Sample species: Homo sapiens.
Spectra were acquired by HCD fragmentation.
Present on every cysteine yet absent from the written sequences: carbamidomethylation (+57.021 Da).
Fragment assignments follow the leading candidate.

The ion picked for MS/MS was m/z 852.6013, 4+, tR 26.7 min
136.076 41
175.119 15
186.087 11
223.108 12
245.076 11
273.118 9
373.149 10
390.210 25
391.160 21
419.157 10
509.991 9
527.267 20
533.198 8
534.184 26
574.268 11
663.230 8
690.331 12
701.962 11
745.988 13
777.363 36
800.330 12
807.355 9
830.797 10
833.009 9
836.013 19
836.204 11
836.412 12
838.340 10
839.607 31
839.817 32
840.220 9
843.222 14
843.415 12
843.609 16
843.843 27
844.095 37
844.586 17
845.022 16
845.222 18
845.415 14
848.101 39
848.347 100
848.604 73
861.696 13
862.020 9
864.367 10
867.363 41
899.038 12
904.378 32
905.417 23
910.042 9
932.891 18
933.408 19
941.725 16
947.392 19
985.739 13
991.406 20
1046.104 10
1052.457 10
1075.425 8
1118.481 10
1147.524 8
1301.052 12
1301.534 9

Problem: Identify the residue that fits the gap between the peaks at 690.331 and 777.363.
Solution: The gap amounts to 87.032; the matching residue is serine (S) at residue mass 87.032.

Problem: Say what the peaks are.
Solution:
* 175.119 = y(1)+
* 390.210 = y(3)+
* 527.267 = y(4)+
* 690.331 = y(5)+
* 777.363 = y(6)+
* 905.417 = y(7)+
* 1147.524 = y(9)+
* 574.268 = y(9)++
* 864.367 = y(14)++
* 932.891 = y(15)++
* 1118.481 = y(18)++
* 745.988 = y(18)+++
* 800.330 = y(19)+++
* 838.340 = y(20)+++
* 867.363 = y(21)+++
* 910.042 = y(22)+++
* 991.406 = y(24)+++
* 186.087 = b(2)+
* 273.118 = b(3)+
* 1052.457 = y(17)-NH3++
* 419.157 = b(4)-NH3+
* 533.198 = b(5)-H2O+
* 534.184 = b(5)-NH3+
* 663.230 = b(6)-NH3+
* 848.101 = precursor-H2O++++
* 848.347 = precursor-NH3++++
* 245.076 = DE internal
* 136.076 = imm. Y
* 848.604 = precursor-NH3++++ isotope

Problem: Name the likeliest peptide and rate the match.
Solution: QGSYDEQSNYDQQHDSYSQNQQSYHSQR, 0.99

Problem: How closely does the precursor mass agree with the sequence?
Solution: The mass error is +0.5 ppm, as the calculated m/z is 852.6009.

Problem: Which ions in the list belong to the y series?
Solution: y1, y3, y4, y5, y6, y7, y9, y14, y15, y18, y19, y20, y21, y22 and y24.

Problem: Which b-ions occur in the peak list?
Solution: b2 and b3.

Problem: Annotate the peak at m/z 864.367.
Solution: mz=864.367; ion=y(14)++; description=the last 14 residues (DSYSQNQQSYHSQR), charge 2+